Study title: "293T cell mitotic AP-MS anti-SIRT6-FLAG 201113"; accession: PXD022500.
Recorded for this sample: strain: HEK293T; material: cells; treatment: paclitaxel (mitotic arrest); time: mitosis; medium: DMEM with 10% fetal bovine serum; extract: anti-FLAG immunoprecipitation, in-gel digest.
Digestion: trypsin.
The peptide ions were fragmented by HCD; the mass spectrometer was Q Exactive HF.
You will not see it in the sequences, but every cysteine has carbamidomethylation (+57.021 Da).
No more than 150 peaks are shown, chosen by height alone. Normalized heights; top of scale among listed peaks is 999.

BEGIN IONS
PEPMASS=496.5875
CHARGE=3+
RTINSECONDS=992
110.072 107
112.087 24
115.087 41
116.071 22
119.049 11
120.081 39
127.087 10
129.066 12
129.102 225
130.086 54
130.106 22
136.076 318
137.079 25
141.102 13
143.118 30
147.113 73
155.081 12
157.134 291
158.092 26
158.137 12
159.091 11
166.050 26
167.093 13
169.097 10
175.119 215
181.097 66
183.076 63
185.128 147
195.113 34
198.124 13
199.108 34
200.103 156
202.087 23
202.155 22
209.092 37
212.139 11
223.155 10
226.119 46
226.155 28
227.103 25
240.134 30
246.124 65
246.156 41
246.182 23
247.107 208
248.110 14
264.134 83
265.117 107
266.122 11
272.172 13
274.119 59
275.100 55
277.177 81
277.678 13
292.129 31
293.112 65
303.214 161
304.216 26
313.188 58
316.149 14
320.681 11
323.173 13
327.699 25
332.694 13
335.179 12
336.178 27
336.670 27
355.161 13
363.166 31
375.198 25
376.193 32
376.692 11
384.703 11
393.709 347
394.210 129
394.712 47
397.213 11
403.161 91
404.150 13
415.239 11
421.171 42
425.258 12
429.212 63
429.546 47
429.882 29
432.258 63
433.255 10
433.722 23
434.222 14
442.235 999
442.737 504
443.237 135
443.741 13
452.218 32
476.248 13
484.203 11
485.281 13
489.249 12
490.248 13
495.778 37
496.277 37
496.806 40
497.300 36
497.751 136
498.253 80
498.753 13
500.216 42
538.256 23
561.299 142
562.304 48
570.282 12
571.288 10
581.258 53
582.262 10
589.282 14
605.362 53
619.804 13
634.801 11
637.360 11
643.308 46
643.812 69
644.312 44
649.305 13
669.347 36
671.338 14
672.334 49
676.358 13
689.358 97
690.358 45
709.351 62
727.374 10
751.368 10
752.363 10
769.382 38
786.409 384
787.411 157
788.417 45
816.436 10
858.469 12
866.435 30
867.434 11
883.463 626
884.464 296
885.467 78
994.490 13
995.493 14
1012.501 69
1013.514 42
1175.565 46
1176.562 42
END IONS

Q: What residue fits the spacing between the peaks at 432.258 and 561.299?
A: The two peaks differ by 129.041; this matches glutamate (E), residue mass 129.043.

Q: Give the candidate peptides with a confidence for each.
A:
* LAQYEPPQEEKR, 0.99

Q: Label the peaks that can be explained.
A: 175.119: y1, 303.214: y2, 432.258: y3, 561.299: y4, 689.358: y5, 786.409: y6, 393.709: y6^2, 883.463: y7, 442.235: y7^2, 1012.501: y8, 1175.565: y9, 185.128: b2, 313.188: b3, 476.248: b4, 158.092: y1-NH3, 672.334: y5-NH3, 336.178: y5-H2O^2, 336.670: y5-NH3^2, 769.382: y6-NH3, 384.703: y6-H2O^2, 866.435: y7-NH3, 433.722: y7-NH3^2, 994.490: y8-H2O, 643.308: y10-H2O^2, 157.134: a2, 195.113: int PP, 198.124: int PQ-CO, 199.108: int EP-CO, 200.103: int AQ, 209.092: int EP-H2O, 226.119: int PQ, 227.103: int EP, 264.134: int QY-CO, 265.117: int YE-CO, 275.100: int YE-H2O, 292.129: int QY, 293.112: int YE, 323.173: int PPQ, 355.161: int PQE, 363.166: int AQY, 403.161: int QYE-H2O, 421.171: int QYE, 484.203: int PQEE, 581.258: int PPQEE, 709.351: int PPQEEK, 112.087: imm. R-NH3, 136.076: imm. Y, 137.079: imm. Y+i, 158.137: a2+i, 266.122: int YE-CO+i, 304.216: y2+i, 394.210: y6^2+i, 394.712: y6^2+2i, 434.222: y7-NH3^2+i, 442.737: y7^2+i, 443.237: y7^2+2i, 443.741: y7^2+3i, 562.304: y4+i, 582.262: int PPQEE+i, 643.812: y10-H2O^2+i, 644.312: y10-H2O^2+2i, 690.358: y5+i, 787.411: y6+i, 788.417: y6+2i, 867.434: y7-NH3+i, 884.464: y7+i, 885.467: y7+2i, 995.493: y8-H2O+i, 1176.562: y9+i

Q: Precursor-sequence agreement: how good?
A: m/z (calc) = 496.5878; error = -0.6 ppm.

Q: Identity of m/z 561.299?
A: m/z 561.299: y4, the last 4 residues (EEKR), charge 1+.

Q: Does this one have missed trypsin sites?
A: Cleavage did not occur after K11; the total is 1.